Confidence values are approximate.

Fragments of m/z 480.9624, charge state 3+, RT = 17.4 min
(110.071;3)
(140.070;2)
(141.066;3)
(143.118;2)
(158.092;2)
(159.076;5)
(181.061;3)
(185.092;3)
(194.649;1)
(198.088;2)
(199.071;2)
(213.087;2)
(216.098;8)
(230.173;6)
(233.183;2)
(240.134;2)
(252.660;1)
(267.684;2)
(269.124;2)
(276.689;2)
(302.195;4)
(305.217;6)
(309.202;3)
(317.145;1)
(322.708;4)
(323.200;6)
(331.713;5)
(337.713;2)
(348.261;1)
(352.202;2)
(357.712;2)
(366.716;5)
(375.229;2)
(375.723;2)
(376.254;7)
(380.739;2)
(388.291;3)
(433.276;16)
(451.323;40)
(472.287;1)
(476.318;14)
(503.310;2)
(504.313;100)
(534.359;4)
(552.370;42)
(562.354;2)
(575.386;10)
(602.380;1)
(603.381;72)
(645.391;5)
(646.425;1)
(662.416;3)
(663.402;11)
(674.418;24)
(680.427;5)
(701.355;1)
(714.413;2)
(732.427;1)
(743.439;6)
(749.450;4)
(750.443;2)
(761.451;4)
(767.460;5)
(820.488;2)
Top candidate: [TMTpro]-AGAVASQTK[TMTpro] [firm]
Chemical formula: C50[13C]14H111N13[15N]4O19
Precursor mass error: +4.2 ppm
Share of listed intensity explained: 84%
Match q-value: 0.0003
Peaks accounted for:
(110.071;3) (n/a)
(140.070;2) (n/a)
(141.066;3) (int AS-H2O)
(143.118;2) (n/a)
(158.092;2) (n/a)
(159.076;5) (int AS)
(181.061;3) (n/a)
(185.092;3) (n/a)
(194.649;1) (n/a)
(198.088;2) (int SQ-H2O)
(199.071;2) (n/a)
(213.087;2) (n/a)
(216.098;8) (int SQ)
(230.173;6) (n/a)
(233.183;2) (n/a)
(240.134;2) (n/a)
(252.660;1) (n/a)
(267.684;2) (y2-H2O++)
(269.124;2) (n/a)
(276.689;2) (y2++)
(302.195;4) (n/a)
(305.217;6) (tag ion)
(309.202;3) (n/a)
(317.145;1) (int SQT)
(322.708;4) (n/a)
(323.200;6) (n/a)
(331.713;5) (y3-H2O++)
(337.713;2) (n/a)
(348.261;1) (a1)
(352.202;2) (n/a)
(357.712;2) (n/a)
(366.716;5) (n/a)
(375.229;2) (y4-H2O++)
(375.723;2) (y4-NH3++)
(376.254;7) (b1)
(380.739;2) (n/a)
(388.291;3) (n/a)
(433.276;16) (b2)
(451.323;40) (y1)
(472.287;1) (n/a)
(476.318;14) (a3)
(503.310;2) (n/a)
(504.313;100) (b3)
(534.359;4) (y2-H2O)
(552.370;42) (y2)
(562.354;2) (n/a)
(575.386;10) (a4)
(602.380;1) (n/a)
(603.381;72) (b4)
(645.391;5) (n/a)
(646.425;1) (a5)
(662.416;3) (y3-H2O)
(663.402;11) (y3-NH3)
(674.418;24) (b5)
(680.427;5) (y3)
(701.355;1) (n/a)
(714.413;2) (n/a)
(732.427;1) (n/a)
(743.439;6) (b6-H2O)
(749.450;4) (y4-H2O)
(750.443;2) (y4-NH3)
(761.451;4) (b6)
(767.460;5) (y4)
(820.488;2) (y5-H2O)

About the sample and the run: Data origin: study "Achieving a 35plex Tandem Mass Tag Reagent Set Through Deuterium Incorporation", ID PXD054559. The sample analysed here came from Homo sapiens. Experimental condition: material: cells. The peptides come from proteins digested with trypsin. MS/MS fragmentation: HCD.